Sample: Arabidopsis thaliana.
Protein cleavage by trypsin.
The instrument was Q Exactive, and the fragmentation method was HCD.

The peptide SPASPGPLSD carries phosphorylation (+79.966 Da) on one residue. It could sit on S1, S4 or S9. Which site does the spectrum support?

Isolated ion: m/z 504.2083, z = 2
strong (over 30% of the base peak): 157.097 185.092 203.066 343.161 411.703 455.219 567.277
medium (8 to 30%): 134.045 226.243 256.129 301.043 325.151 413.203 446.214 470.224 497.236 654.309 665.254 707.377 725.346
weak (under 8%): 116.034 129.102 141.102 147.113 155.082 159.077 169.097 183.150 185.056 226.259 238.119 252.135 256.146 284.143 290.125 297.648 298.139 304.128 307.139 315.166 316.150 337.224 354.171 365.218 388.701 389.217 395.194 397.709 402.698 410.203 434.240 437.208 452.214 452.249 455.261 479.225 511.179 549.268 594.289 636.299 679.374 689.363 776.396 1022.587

Compatible with y2 at 301.043, b4 at 343.161 and b6 at 497.236: S9. Not compatible: S4. S9, not S1, is consistent with b2 at 185.092, b3 at 256.129 and b4 at 343.161. Site: S9. Peptide: SPASPGPLS(+79.97)D.

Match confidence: 99%
Fragment annotation: y1 = 134.045; y2 = 301.043; y4 = 511.179; y6 = 665.254; b2 = 185.092; b3 = 256.129; b4 = 343.161; b6 = 497.236; b7 = 594.289; b8 = 707.377; y1-H2O = 116.034; y2-H3PO4 = 203.066; y3-H3PO4 = 316.150; y4-H3PO4 = 413.203; y5-H3PO4 = 470.224; y6-H3PO4 = 567.277; y7-H3PO4 = 654.309; y8-H3PO4 = 725.346; b3-H2O = 238.119; b4-H2O = 325.151; b6-H2O = 479.225; b8-H2O = 689.363; b9-H3PO4 = 776.396; a2 = 157.097; a4 = 315.166; a8 = 679.374; precursor-H3PO4 2+ = 455.219; internal PA-CO = 141.102; internal PG = 155.082; internal AS = 159.077; internal PA = 169.097; internal PGP = 252.135; internal PGPL = 365.218; internal PASPG = 410.203